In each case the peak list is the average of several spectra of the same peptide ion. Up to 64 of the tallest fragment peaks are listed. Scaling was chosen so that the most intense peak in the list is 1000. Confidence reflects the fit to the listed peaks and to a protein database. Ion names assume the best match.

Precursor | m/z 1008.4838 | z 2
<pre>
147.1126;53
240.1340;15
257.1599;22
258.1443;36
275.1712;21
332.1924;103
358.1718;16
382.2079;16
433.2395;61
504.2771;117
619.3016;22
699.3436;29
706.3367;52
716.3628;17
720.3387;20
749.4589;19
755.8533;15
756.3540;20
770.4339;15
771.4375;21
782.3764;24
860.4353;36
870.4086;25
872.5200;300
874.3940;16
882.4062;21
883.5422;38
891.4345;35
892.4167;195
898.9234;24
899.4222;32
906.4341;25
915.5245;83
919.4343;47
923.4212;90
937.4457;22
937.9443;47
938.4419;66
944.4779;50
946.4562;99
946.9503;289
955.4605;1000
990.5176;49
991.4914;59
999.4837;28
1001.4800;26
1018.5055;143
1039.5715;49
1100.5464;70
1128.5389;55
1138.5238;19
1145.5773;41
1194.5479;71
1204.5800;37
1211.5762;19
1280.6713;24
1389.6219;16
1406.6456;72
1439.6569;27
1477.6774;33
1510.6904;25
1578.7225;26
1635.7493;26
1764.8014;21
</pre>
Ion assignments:
147.1126 y1 +K
275.1712 y2 +Q
332.1924 y3 +G
433.2395 y4 +T
504.2771 y5 +A
619.3016 y6 +D
706.3367 y7 +S
892.4167 y8 +W
991.4914 y9 +V
1128.5389 y10 +H
1389.6219 y12 +NM[+15.9949]
923.4212 y16++
257.1599 y2-H2O
258.1443 y2-NH3
1211.5762 y11-CH4SO
1439.6569 y13-CH4SO
891.4345 y16-CH4SO++
382.2079 b4-H2O
870.4086 b8-H2O
999.4837 precursor-H2O++
358.1718 internal ATGQ
Call: LGTQA[+42.0470]NNM[+15.9949]HVWSDATGQK
Estimated confidence: very strong
Other contenders: none in contention
Mods: trimethylation on A5 and oxidation on M8
Bond coverage: 12 of 17
Protein: Inner membrane lipoprotein DcrB (dcrB, P0AEE1)
Species: Escherichia coli
Order taken from the database: L1-G2, T3-N6, N7-M8

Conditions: Sample: Escherichia coli. Fragmentation was carried out by HCD.